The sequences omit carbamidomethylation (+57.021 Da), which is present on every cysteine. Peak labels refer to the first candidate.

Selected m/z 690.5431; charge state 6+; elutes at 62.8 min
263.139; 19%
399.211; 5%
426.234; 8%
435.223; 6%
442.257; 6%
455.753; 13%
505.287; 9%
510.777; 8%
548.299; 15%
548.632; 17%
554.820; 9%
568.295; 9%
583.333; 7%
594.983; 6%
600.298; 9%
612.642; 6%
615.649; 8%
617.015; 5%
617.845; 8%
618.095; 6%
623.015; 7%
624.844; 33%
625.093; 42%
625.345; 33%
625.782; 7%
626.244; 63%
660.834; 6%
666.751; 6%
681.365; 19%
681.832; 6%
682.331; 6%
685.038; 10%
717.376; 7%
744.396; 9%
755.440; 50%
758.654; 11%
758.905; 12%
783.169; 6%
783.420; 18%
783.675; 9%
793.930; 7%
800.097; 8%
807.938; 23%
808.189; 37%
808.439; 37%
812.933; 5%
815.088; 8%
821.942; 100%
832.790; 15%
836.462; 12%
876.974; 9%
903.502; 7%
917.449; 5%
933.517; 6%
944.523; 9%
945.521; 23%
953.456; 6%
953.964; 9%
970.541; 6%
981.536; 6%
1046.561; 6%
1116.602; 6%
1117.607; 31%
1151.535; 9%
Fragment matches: 510.777 y9++; 568.295 y10++; 821.942 y15++; 548.299 y15+++; 399.211 b7++; 455.753 b8++; 505.287 b9++; 554.820 b10++; 583.333 b11++; 832.790 b23+++; 812.933 y15-H2O++; 548.632 y15+++ M+1
Best match: SPEQKNILVVGPVPGKKYSEM(ox)VVPILSPDPAKNKNVSY
Match confidence: weak
Close rivals: n/a
Precursor neutral mass: 4137.215 Da

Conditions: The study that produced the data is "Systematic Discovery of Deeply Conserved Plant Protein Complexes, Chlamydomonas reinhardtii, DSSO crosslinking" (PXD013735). The sample is from Chlamydomonas reinhardtii. Sample details: run type: fraction series; strain: UTEX 90; material: whole-cell native extract; treatment: DSSO crosslinking (0.5 mM, 1 hour); extract: size exclusion chromatography fraction of native extract; fraction: SEC fraction 6. The protease used was chymotrypsin. Instrument and fragmentation method: Orbitrap Fusion Lumos, CID.